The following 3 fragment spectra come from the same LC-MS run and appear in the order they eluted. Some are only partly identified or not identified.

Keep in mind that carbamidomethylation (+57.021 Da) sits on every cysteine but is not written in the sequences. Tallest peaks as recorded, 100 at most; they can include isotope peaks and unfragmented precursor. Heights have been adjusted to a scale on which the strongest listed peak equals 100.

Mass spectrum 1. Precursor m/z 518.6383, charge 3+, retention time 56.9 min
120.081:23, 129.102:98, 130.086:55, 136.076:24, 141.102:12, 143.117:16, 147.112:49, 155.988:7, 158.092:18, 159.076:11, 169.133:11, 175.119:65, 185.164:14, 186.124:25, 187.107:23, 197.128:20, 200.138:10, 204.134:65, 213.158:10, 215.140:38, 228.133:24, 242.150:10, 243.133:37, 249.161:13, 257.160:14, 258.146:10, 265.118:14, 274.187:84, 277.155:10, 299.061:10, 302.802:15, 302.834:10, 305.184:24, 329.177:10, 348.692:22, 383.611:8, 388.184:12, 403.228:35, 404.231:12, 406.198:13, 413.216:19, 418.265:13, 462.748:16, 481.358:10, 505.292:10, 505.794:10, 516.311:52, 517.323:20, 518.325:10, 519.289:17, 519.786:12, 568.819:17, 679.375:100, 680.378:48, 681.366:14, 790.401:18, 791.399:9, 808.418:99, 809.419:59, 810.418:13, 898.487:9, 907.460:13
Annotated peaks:
ion	m/z
y(1) +K	147.112
y(2) +G	204.134
y(3) +T	305.184
y(4) +L	418.265
b(5)++	348.692
b(6)++ +E	413.216
b(7)++ +V	462.748
b(9)++ +IV	568.819
y(1)-H2O	129.102
y(1)-NH3	130.086
y(2)-H2O	186.124
y(2)-NH3	187.107
b(7)-NH3	907.460
Best candidate: (+26.02)-IRREDEVIVLTGK
Match probability: 0.70

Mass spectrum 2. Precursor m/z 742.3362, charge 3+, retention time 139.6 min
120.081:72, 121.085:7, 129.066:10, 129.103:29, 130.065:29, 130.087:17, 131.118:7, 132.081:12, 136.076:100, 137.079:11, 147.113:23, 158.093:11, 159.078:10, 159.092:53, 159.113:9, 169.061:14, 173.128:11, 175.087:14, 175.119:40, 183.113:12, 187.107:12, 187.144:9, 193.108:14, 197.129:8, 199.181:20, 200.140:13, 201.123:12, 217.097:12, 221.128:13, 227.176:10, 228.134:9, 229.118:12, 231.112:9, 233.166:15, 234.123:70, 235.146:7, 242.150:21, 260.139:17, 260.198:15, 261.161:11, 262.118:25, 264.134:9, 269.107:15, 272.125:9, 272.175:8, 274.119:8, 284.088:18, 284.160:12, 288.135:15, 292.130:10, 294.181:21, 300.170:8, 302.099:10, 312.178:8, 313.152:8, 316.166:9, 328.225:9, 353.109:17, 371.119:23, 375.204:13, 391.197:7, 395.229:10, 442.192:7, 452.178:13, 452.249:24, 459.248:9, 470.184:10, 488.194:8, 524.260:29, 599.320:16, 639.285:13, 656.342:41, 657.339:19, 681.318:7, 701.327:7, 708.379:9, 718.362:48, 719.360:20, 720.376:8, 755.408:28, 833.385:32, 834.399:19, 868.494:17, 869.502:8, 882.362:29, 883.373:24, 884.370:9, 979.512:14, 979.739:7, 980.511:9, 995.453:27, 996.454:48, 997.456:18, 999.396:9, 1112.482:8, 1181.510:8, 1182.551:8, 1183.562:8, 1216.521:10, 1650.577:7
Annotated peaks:
ion	m/z
y(1) +R	175.119
y(2) +H	312.178
y(3) +F	459.248
y(6) +GTT	718.362
y(7) +N(+0.98)	833.385
y(8) +Y	996.454
y(10) +GY	1216.521
b(2) +NF	262.118
b(3) +I	375.204
y(1)-NH3	158.093
y(6)-NH3	701.327
a(2)	234.123
EDG-H2O internal	284.088
EDG internal	302.099
QYV internal	391.197
imm. F	120.081
imm. Y	136.076
imm. F 13C	121.085
imm. Y 13C	137.079
y(6) 13C	719.360
y(8) 13C	997.456
Best candidate: NFIQYVEDGYYN(+0.98)GTTFHR
Match probability: 0.99
Matched intensity: 34%; Protein match: Peptidyl-prolyl cis-trans isomerase (ppiA, B4EZ63)

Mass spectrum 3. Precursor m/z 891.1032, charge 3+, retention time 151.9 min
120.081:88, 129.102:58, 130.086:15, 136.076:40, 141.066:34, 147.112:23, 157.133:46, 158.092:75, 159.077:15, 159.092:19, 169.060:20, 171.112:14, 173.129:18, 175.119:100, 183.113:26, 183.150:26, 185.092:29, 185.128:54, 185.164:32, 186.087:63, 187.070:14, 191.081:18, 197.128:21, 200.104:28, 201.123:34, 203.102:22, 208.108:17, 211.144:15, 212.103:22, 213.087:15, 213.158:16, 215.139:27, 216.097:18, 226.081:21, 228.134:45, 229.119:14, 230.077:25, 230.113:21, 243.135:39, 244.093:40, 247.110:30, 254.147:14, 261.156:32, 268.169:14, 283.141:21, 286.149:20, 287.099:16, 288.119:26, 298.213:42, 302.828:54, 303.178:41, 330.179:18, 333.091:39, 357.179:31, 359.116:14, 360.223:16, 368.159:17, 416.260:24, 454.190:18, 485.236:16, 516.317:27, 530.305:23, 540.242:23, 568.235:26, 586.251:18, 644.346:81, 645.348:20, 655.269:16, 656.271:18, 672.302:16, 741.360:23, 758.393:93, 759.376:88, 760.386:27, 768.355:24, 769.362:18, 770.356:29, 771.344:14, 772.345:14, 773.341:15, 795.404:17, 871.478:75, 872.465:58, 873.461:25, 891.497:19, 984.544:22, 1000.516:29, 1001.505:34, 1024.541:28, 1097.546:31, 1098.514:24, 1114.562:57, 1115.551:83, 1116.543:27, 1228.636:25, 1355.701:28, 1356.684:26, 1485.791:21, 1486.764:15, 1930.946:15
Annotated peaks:
ion	m/z
y(1) +R	175.119
y(2) +Q	303.178
y(3) +L	416.260
y(4) +N	530.305
y(5) +N	644.346
y(6) +N(+0.98)	759.376
y(7) +I	872.465
y(8) +E	1001.505
y(9) +N	1115.551
y(10) +L	1228.636
y(12) +GA	1356.684
y(18)++	1000.516
b(2) +NA	186.087
b(7)	672.302
y(2)-NH3	286.149
y(9)-H2O	1097.546
y(9)-NH3	1098.514
b(2)-NH3	169.060
b(6)-NH3	568.235
b(7)-NH3	655.269
b(8)-NH3	768.355
a(2)	158.092
NDG internal	287.099
TEG internal	288.119
LNE internal	357.179
y(5) 13C	645.348
y(6) 13C	760.386
b(8)-NH3 13C	769.362
y(7) 13C	873.461
Best candidate: NANDGISIAQTTEGALNEIN(+0.98)NNLQR
Match probability: 0.30
Competing matches: NANDGISIAQTTEGALN(+0.98)EINNNLQR (0.25); N(+0.98)ANDGISIAQTTEGALNEINNNLQR (0.20); NAN(+0.98)DGISIAQTTEGALNEINNNLQR (0.20)

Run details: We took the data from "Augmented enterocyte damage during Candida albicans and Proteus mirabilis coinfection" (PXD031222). The study's record names Candida albicans and Proteus mirabilis HI4320. The sample: strain: HI4320; medium: KBM cell culture medium; treatment: none (unconditioned medium); time: 5 h. Digestion enzyme: trypsin. Data acquired on Q Exactive HF.